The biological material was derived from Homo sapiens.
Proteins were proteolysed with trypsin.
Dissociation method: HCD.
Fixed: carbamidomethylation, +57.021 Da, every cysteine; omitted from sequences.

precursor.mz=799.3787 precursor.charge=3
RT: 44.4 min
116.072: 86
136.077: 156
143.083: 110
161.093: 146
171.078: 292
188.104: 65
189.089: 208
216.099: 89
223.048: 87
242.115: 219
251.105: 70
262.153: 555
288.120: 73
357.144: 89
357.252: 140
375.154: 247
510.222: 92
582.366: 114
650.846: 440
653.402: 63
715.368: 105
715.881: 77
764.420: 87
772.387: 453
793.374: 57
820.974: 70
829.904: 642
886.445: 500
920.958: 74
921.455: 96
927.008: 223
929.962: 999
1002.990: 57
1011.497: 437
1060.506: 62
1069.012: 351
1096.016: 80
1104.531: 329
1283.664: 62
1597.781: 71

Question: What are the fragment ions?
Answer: 262.153 [y(2)]; 650.846 [y(11)^2]; 715.368 [y(12)^2]; 772.387 [y(13)^2]; 829.904 [y(14)^2]; 886.445 [y(15)^2]; 929.962 [y(16)^2]; 1011.497 [y(17)^2]; 1069.012 [y(18)^2]; 1104.531 [y(19)^2]; 189.089 [b(2)]; 375.154 [b(4)]; 1283.664 [y(11)-NH3]; 920.958 [y(16)-H2O^2]; 921.455 [y(16)-NH3^2]; 1002.990 [y(17)-NH3^2]; 1096.016 [y(19)-NH3^2]; 171.078 [b(2)-H2O]; 242.115 [b(3)-H2O]; 357.144 [b(4)-H2O]; 161.093 [a(2)]; 793.374 [prec-H2O^3]; 251.105 [int. YS]; 288.120 [int. TAD]; 136.077 [Imm-Y]

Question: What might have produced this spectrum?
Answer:
1) STADYSLDNEPAQALTWRDSR [99%]